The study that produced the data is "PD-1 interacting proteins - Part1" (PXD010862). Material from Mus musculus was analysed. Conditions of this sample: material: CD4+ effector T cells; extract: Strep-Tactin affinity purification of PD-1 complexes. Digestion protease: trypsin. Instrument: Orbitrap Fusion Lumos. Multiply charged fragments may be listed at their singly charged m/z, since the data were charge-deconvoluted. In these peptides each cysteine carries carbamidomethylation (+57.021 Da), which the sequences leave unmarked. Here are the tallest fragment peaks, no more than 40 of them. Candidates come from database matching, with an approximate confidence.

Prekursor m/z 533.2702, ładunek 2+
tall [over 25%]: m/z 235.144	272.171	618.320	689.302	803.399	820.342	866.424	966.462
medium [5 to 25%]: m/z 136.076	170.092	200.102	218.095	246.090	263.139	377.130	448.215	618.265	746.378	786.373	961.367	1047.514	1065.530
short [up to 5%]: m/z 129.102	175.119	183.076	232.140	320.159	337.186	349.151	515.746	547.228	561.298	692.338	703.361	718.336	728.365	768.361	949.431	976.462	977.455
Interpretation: VYGQGLSEGR
Estimated confidence: 99%
PTMs: none
Monoisotopic mass: 1064.5251 Da
Share of listed intensity explained: 57%
Source protein: Filamin-B (Flnb, Q80X90)
Protein positions: 2007-2016
Order taken from the database: S7-E8
Identified fragments: 803.399 = y8, 235.144 = a2, 618.320 = b6, 966.462 = y9, 1065.530 = precursor, 263.139 = b2, 136.076 = imm(Y), 448.215 = b4, 746.378 = y7, 786.373 = y8-NH3, 561.298 = y5, 232.140 = y2, 320.159 = b3, 349.151 = int. YGQ, 949.431 = y9-NH3, 728.365 = y7-H2O, 175.119 = y1